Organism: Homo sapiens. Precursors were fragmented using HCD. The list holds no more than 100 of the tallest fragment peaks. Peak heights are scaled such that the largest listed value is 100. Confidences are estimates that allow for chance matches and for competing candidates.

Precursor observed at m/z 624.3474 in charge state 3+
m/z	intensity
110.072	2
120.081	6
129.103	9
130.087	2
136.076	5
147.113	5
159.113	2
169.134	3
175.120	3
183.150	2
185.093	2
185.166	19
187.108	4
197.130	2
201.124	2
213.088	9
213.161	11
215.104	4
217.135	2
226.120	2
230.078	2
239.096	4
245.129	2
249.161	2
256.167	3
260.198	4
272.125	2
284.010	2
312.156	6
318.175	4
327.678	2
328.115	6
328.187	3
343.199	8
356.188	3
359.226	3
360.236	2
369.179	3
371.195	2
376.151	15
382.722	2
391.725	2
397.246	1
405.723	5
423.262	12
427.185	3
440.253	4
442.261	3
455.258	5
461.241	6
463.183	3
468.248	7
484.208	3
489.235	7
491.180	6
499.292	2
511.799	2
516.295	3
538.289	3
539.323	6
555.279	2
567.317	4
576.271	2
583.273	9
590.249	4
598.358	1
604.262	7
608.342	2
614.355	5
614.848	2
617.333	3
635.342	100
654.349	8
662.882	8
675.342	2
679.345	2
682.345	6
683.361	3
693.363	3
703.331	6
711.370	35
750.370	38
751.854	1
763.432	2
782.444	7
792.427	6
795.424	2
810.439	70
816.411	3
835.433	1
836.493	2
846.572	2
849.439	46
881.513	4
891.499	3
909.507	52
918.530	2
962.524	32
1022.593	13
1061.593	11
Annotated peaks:
y1-H2O 129.10
y1-NH3 130.09
Y immonium 136.08
y1 147.11
int. PV-CO 169.13
int. DP-CO 185.09
int. VL-CO 185.17
int. VD-CO 187.11
int. PV 197.13
int. DP 213.09
int. VL 213.16
int. VD 215.10
int. GVV 256.17
y2 260.20
int. VDG 272.13
int. VDP 312.16
y5²⁺ 318.18
b6²⁺ 327.68
int. DPD 328.12
int. LVD 328.19
b3 343.20
b7²⁺ 356.19
int. PVDG 369.18
int. VDGV 371.20
int. PDY 376.15
b8²⁺ 405.72
y3 423.26
int. DPVD 427.19
b4 440.25
b9²⁺ 455.26
int. PVDGV 468.25
int. PDYL 489.24
int. DPDY 491.18
b10²⁺ 511.80
y4 538.29
b5 539.32
int. PVDGVV 567.32
y5-H2O 617.33
y5 635.34
b6 654.35
b7-H2O 693.36
b7 711.37
y6 750.37
a8 782.44
b8-H2O 792.43
b8 810.44
y7 849.44
a9 881.51
b9-H2O 891.50
b9 909.51
y8 962.52
b10 1022.59
y9 1061.59
Leading candidate: KVDPVDGVVLVDPDYLK
P(correct): 99%
Modified residues: none
Calculated monoisotopic mass: 1870.0088 Da
Precursor error: +6.2 ppm
Intensity explained: 82%
Bonds covered: 14 of 16
From protein: Beta-arrestin-2 (ARRB2, P32121)
Taxon: Homo sapiens
Residues whose order the peaks leave open: K1-D3